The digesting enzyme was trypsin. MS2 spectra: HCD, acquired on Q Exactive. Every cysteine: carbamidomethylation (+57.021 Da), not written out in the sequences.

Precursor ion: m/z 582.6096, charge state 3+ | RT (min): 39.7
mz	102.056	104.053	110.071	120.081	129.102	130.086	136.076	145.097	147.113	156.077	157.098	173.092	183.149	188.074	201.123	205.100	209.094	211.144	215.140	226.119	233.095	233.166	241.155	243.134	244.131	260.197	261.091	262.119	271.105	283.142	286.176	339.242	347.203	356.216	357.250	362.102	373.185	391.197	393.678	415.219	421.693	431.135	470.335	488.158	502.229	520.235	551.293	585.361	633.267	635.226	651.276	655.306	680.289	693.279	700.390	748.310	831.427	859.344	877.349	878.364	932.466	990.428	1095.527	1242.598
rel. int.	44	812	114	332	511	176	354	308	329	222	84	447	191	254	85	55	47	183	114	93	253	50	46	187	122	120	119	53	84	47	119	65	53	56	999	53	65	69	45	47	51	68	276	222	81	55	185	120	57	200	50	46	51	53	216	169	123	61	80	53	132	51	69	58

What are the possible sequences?
MEDKFYTMDDIPLK (secure, 99%)

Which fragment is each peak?
147.113 = y1; 260.197 = y2; 357.250 = y3; 470.335 = y4; 585.361 = y5; 700.390 = y6; 831.427 = y7; 1242.598 = y10; 261.091 = b2; 651.276 = b5; 129.102 = y1-H2O; 130.086 = y1-NH3; 339.242 = y3-H2O; 633.267 = b5-H2O; 233.095 = a2; 183.149 = internal IP-CO; 211.144 = internal IP; 244.131 = internal DK; 362.102 = internal MDD; 391.197 = internal DKF; 102.056 = imm(E); 104.053 = imm(M); 120.081 = imm(F); 136.076 = imm(Y)
Likely interfering peptide: TALELFGCDH (2+), giving 156.077 = y1; 173.092 = b2; 271.105 = y2; 286.176 = b3; 415.219 = b4; 431.135 = y3; 488.158 = y4; 635.226 = y5; 748.310 = y6; 877.349 = y7